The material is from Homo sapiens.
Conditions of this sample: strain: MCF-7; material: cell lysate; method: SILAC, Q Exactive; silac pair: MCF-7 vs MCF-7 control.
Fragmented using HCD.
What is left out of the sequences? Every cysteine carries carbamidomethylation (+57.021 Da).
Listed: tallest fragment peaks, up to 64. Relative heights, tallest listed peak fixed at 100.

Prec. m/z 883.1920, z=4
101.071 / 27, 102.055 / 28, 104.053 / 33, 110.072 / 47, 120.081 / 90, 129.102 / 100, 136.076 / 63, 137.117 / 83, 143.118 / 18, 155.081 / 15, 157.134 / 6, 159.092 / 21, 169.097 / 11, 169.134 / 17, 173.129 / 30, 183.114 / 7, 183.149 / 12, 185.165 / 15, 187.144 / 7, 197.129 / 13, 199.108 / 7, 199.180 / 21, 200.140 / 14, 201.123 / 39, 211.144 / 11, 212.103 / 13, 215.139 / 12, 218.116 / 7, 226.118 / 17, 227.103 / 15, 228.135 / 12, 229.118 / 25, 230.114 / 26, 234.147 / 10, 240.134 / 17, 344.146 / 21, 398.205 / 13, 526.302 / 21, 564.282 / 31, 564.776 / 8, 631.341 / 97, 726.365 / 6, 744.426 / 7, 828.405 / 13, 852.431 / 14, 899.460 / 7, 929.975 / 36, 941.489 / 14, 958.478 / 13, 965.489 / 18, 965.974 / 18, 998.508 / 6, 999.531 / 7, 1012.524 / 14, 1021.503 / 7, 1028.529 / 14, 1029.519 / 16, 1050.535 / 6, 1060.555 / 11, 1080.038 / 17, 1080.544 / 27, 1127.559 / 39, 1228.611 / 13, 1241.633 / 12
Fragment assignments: 631.34 y6, 201.12 a2, 1127.56 b10, 929.98 y17 2+, 104.05 M immonium, 564.28 b10 2+, 102.06 E immonium, 101.07 Q immonium, 1080.54 y20 2+ isotope, 229.12 b2, 526.30 internal-PATQK, 344.15 b3, 965.49 y18 2+, 1080.04 y20 2+, 1029.52 y19 2+, 1012.52 b9, 941.49 b8, 828.41 b7, 398.21 internal-PATQ, 228.14 internal-AGV, 234.15 y2, 744.43 y7
Interpretation: IDDLEKNIADLMTQAGVEELESENKIPATQKS - fairly confident
Chemical formula: C149H249N39O57S
Intensity explained: 39%
Neutral mass: 3528.739 Da